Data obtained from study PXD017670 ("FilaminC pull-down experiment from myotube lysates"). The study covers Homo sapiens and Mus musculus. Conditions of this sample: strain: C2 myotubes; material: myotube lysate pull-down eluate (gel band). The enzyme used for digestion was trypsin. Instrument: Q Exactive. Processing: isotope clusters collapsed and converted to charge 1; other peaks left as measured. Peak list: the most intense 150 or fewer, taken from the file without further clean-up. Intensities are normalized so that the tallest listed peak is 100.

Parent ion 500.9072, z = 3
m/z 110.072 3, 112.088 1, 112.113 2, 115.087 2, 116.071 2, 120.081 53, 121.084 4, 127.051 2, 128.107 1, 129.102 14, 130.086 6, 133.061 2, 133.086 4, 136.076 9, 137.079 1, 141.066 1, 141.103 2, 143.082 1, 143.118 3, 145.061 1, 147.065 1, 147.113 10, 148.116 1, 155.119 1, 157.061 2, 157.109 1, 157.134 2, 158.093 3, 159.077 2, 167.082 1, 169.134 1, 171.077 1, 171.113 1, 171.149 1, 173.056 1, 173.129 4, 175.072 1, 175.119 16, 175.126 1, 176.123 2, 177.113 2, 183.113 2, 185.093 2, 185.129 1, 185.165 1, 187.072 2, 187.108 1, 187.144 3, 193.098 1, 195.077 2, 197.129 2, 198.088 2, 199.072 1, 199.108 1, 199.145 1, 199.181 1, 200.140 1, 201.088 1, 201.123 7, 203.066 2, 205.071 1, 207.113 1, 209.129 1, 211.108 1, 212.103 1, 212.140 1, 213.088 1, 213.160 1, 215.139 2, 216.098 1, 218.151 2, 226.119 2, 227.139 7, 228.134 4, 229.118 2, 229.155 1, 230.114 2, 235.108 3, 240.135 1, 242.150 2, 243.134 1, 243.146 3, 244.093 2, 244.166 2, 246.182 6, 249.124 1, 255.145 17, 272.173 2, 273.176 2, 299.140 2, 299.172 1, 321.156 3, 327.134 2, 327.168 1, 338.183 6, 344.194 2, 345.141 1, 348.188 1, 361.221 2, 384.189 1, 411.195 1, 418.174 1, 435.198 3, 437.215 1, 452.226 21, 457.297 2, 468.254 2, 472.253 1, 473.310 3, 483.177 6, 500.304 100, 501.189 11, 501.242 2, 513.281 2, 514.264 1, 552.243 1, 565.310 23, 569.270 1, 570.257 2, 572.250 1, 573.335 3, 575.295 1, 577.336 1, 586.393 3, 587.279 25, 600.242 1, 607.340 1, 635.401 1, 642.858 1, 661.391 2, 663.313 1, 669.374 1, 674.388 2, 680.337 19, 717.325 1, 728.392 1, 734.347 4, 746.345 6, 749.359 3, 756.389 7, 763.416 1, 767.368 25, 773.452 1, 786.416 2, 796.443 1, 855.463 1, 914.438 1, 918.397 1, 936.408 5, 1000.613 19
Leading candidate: KNTQDFSDINYR
Confidence: 99%
Chemical formula: C64H97N19O23
Monoisotopic mass: 1499.7005 Da
Mass error: -0.5 ppm
Share of listed intensity explained: 44%
Bonds covered: 10 of 11
Order taken from the database: K1-N2
Assigned peaks:
175.119 → y1
338.183 → y2
452.226 → y3
565.310 → y4
680.337 → y5
767.368 → y6
384.189 → y6^2
914.438 → y7
243.146 → b2
344.194 → b3
472.253 → b4
587.279 → b5
734.347 → b6
411.195 → b7^2
936.408 → b8
157.109 → y1-18
158.093 → y1-17
321.156 → y2-17
435.198 → y3-17
663.313 → y5-17
749.359 → y6-18
226.119 → b2-17
327.168 → b3-17
569.270 → b5-18
570.257 → b5-17
717.325 → b6-17
918.397 → b8-18
175.072 → int. SD-28
198.088 → int. NT-18
200.140 → int. IN-28
201.123 → int. DI-28
203.066 → int. SD
207.113 → int. FS-28
212.103 → int. TQ-18
216.098 → int. NT
228.134 → int. IN
229.118 → int. DI
230.114 → int. TQ
235.108 → int. FS
244.093 → int. QD
345.141 → int. TQD
112.088 → imm R-17
120.081 → imm F
136.076 → imm Y
121.084 → imm F+i
137.079 → imm Y+i
176.123 → y1+i